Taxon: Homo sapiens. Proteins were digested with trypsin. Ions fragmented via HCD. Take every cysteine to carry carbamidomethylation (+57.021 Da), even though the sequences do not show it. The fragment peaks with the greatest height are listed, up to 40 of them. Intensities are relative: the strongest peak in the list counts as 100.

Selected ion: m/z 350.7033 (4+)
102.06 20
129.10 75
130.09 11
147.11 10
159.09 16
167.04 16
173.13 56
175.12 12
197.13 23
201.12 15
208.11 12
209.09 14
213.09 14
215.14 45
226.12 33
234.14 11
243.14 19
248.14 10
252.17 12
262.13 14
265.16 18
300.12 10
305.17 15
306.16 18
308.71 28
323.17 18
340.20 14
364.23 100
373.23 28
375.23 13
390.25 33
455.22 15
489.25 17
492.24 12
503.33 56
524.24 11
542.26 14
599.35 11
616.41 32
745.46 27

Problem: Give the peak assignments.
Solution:
  147.11 y1
  234.14 y2
  390.25 y3
  503.33 y4
  252.17 y4^2
  616.41 y5
  308.71 y5^2
  745.46 y6
  373.23 y6^2
  243.14 b2
  340.20 b3
  455.22 b4
  542.26 b5
  129.10 y1-H2O
  130.09 y1-NH3
  364.23 y6-H2O^2
  226.12 b2-NH3
  323.17 b3-NH3
  524.24 b5-H2O
  173.13 SL-CO internal
  201.12 SL internal
  213.09 PD internal
  300.12 PDS internal
  102.06 imm(E)

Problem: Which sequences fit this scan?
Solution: KNPDSLELIRSK
Match confidence: 99%

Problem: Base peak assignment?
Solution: The peak at m/z 364.23 is the ion y6-H2O^2, which here means the last 6 residues (ELIRSK), charge 2+ after loss of water.

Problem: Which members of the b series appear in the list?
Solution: b2, b3, b4 and b5.